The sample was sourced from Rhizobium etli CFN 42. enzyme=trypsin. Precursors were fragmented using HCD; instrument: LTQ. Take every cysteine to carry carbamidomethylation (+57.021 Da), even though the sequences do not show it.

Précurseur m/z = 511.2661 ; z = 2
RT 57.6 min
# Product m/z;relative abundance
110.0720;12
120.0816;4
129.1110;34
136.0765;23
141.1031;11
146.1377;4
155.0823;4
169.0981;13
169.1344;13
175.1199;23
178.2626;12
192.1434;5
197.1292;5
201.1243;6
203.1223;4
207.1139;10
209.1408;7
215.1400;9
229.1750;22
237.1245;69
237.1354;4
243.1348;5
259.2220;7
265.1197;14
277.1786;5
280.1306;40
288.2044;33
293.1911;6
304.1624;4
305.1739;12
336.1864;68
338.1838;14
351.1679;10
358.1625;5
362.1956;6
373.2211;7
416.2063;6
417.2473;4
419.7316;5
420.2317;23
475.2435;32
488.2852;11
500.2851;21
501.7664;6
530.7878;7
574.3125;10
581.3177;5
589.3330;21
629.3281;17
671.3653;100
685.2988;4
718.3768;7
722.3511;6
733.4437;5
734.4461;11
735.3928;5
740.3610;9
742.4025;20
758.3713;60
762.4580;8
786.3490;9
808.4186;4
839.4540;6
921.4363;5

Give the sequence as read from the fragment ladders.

For precursor m/z 511.2661 and charge 2+: neutral mass 1020.518 Da.

From the C-terminus, the y series, with water plus one proton (19.018) as its origin:
y1 175.1199: +156.1021 = R
y2 338.1838: +163.0639 = Y
y3 475.2435: +137.0597 = H
y4 574.3125: +99.0690 = V
y5 671.3653: +97.0528 = P
y6 742.4025: +71.0372 = A
y7 839.4540: +97.0515 = P
End of the y ladder to MH+: 182.07 = unidentified residues

b series read N-terminus first; origin at a proton (1.007):
b? 280.1306: +279.1233 = unidentified residues
b? 351.1679: +71.0373 = A

These steps get as far as [gap 182.07]PAPVHYR, leaving the gaps open.

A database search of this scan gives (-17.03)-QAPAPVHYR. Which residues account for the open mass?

Gap 182.07 -> (-17.03)-QA (182.069)
Whole peptide: calculated 1020.514 Da, measured 1020.518.

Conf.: confident
Fragment matches: [(671.3653, "y5"), (336.1864, "y5 2+"), (280.1306, "b3"), (475.2435, "y3"), (420.2317, "y7 2+"), (136.0765, "imm(Y)"), (175.1199, "y1"), (742.4025, "y6"), (338.1838, "y2"), (169.1344, "int(PV-CO)"), (169.0981, "int(AP)"), (110.0720, "imm(H)"), (141.1031, "int(AP-CO)"), (574.3125, "y4"), (351.1679, "b4"), (209.1408, "int(VH-CO)"), (839.4540, "y7"), (197.1292, "int(PV)"), (237.1354, "int(VH)"), (155.0823, "a2")]